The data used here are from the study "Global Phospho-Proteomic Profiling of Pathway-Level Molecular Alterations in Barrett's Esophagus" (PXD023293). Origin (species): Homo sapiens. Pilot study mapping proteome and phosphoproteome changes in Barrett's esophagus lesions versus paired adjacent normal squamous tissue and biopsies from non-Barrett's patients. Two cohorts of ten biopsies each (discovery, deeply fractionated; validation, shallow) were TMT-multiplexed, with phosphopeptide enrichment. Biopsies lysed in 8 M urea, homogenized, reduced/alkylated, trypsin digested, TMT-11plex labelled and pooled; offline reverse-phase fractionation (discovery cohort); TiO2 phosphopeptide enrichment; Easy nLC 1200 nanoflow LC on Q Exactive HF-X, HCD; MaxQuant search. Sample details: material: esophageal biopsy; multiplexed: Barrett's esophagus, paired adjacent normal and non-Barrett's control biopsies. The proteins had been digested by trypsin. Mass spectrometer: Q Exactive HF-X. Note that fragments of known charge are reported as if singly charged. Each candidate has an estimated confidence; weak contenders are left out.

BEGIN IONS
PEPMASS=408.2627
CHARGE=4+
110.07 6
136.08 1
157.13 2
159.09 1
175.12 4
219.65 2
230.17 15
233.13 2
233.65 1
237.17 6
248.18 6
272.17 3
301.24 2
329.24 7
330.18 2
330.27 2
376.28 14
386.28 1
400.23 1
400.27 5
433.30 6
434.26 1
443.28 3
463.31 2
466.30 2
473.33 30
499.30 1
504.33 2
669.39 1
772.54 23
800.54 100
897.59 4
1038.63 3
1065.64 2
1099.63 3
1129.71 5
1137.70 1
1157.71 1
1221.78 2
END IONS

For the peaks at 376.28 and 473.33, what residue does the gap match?
Difference 97.05, in line with proline (P) (residue mass 97.05).

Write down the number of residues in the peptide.
Peptide length = 8 residues.

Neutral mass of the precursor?
Using (m/z − 1.00728) × 4, the mass is 1629.022 Da.

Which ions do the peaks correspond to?
376.28 [y1], 473.33 [y2], 237.17 [y2^2], 329.24 [b1], 443.28 [b2], 800.54 [b3], 897.59 [b4], 1157.71 [b6], 301.24 [a1], 772.54 [a3], 1129.71 [a6], 136.08 [immonium Y], 230.17 [whole tag]

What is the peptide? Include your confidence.
1) [TMT6plex]-VNK[TMT6plex]PPYPK[TMT6plex] | confident

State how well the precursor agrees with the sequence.
Error in ppm: -0.3 (calculated m/z 408.2628).

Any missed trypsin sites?
None were missed.